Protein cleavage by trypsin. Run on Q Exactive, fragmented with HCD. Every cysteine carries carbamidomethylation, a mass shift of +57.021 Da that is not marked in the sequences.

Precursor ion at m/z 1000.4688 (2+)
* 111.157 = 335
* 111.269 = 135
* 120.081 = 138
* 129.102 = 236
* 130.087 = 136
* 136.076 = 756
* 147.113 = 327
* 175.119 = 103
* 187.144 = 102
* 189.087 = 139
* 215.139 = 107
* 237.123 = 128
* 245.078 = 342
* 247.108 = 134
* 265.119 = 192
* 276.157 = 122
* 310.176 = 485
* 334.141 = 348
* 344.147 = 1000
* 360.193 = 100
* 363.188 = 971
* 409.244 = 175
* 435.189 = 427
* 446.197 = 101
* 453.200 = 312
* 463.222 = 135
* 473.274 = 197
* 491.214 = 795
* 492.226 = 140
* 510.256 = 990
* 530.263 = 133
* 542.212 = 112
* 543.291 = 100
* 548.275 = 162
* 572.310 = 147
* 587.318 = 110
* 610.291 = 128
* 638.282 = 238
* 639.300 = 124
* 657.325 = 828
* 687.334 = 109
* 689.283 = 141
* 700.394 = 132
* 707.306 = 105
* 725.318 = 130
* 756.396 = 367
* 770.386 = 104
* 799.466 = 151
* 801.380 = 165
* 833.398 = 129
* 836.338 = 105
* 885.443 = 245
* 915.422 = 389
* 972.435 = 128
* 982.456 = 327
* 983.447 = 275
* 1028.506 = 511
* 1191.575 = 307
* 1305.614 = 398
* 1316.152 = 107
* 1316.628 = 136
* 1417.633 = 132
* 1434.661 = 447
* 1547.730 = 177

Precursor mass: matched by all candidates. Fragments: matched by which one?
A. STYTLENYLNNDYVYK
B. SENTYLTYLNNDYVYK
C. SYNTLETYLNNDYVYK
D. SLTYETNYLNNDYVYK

Answer: A
How many b and y ions match? 15 for A, 10 for B, 10 for C and 11 for D.

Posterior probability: 0.99
Marked peaks: 129.102 (y_1-H2O), 130.087 (y_1-NH3), 136.076 (immonium Y), 147.113 (y_1), 189.087 (b_2), 310.176 (y_2), 334.141 (b_3-H2O), 409.244 (y_3), 435.189 (b_4-H2O), 453.200 (b_4), 548.275 (b_5-H2O), 572.310 (y_4), 687.334 (y_5), 801.380 (y_6), 915.422 (y_7), 972.435 (b_8), 1028.506 (y_8), 1191.575 (y_9), 1305.614 (y_10), 1417.633 (y_11-NH3), 1434.661 (y_11), 1547.730 (y_12)